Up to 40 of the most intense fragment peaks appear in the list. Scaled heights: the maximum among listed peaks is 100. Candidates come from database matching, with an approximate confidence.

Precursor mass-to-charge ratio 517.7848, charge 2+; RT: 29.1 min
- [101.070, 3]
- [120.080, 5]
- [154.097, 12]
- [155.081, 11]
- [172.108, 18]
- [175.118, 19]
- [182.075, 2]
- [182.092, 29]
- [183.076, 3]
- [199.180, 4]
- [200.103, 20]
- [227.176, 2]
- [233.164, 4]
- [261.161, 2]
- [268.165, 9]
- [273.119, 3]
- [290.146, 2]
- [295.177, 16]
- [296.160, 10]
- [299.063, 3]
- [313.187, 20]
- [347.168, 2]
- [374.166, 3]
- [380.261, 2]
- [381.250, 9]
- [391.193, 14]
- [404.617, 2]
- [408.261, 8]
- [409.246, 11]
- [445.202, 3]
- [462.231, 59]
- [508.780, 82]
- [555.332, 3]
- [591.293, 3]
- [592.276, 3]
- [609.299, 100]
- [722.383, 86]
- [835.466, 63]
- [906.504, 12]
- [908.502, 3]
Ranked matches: {"QAILFATDR": "99%"}
Mods: none
Share of listed intensity explained: 92%
Bond coverage: 8 of 8
Protein: Heme-binding protein A (hbpA, A0A0D8FTQ9)
Precursor neutral mass: 1033.555 Da
Residues whose order the peaks leave open: none
Fragment ions:
- [101.070, 3] (a1)
- [120.080, 5] (immonium F)
- [154.097, 12] (?)
- [155.081, 11] (?)
- [172.108, 18] (a2)
- [175.118, 19] (y1)
- [182.075, 2] (?)
- [182.092, 29] (b2-H2O)
- [183.076, 3] (b2-NH3)
- [199.180, 4] (internal-IL-CO)
- [200.103, 20] (b2)
- [227.176, 2] (internal-IL)
- [233.164, 4] (internal-LF-CO)
- [261.161, 2] (internal-LF)
- [268.165, 9] (?)
- [273.119, 3] (y2-NH3)
- [290.146, 2] (y2)
- [295.177, 16] (b3-H2O)
- [296.160, 10] (b3-NH3)
- [299.063, 3] (?)
- [313.187, 20] (b3)
- [347.168, 2] (?)
- [374.166, 3] (y3-NH3)
- [380.261, 2] (?)
- [381.250, 9] (?)
- [391.193, 14] (y3)
- [404.617, 2] (?)
- [408.261, 8] (b4-H2O)
- [409.246, 11] (b4-NH3)
- [445.202, 3] (y4-NH3)
- [462.231, 59] (y4)
- [508.780, 82] (prec-H2O²⁺)
- [555.332, 3] (b5-H2O)
- [591.293, 3] (y5-H2O)
- [592.276, 3] (y5-NH3)
- [609.299, 100] (y5)
- [722.383, 86] (y6)
- [835.466, 63] (y7)
- [906.504, 12] (y8)
- [908.502, 3] (?)

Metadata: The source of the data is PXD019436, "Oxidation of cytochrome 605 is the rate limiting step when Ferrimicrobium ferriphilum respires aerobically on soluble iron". The sample originates from Ferrimicrobium acidiphilum DSM 19497. Sample conditions: strain: DSM 19497; material: cells. For digestion, trypsin was used. Peptides were fragmented with HCD and the spectra were recorded on Orbitrap Fusion.